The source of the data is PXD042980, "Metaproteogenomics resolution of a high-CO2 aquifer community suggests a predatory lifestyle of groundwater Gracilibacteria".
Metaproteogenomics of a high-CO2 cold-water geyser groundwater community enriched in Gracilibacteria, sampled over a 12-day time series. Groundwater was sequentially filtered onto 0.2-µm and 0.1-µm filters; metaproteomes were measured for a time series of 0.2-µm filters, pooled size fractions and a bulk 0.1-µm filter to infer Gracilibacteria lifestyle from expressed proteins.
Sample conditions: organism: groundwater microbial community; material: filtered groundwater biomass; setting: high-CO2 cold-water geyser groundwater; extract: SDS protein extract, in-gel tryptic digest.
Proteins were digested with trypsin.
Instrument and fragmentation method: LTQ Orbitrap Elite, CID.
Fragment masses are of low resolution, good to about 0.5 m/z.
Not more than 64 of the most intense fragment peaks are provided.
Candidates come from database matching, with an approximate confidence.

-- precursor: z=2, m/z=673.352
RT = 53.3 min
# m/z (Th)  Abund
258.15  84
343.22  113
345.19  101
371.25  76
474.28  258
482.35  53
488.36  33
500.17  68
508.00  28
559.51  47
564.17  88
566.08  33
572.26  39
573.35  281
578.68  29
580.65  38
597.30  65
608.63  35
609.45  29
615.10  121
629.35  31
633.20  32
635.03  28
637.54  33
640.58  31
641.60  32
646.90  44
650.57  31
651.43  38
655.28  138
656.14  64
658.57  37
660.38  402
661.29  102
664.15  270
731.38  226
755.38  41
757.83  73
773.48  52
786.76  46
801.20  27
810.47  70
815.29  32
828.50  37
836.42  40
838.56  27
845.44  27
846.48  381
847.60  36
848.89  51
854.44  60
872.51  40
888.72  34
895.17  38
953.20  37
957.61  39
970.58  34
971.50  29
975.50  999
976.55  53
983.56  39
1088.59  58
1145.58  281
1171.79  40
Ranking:
1. SLGIEDASVQ[+0.9840]GLR, probability 99%
Modifications: deamidation on Q10 | Chemical formula: C56H96N16O22 | Calculated monoisotopic mass: 1344.6885 Da | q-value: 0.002 | Order taken from the database: S1-L2, G11-R13
Annotation: 345.19: y3, 474.28: y4, 573.35: y5, 660.38: y6, 731.38: y7, 846.48: y8, 975.50: y9, 1088.59: y10, 1145.58: y11, 258.15: b3, 371.25: b4, 773.48: b8, 872.51: b9, 828.50: y8-H2O, 482.35: b5-H2O, 597.30: b6-H2O, 755.38: b8-H2O, 854.44: b9-H2O, 983.56: b10-H2O, 343.22: a4, 664.15: prec-H2O^2, 661.29: y6 isotope, 847.60: y8 isotope, 976.55: y9 isotope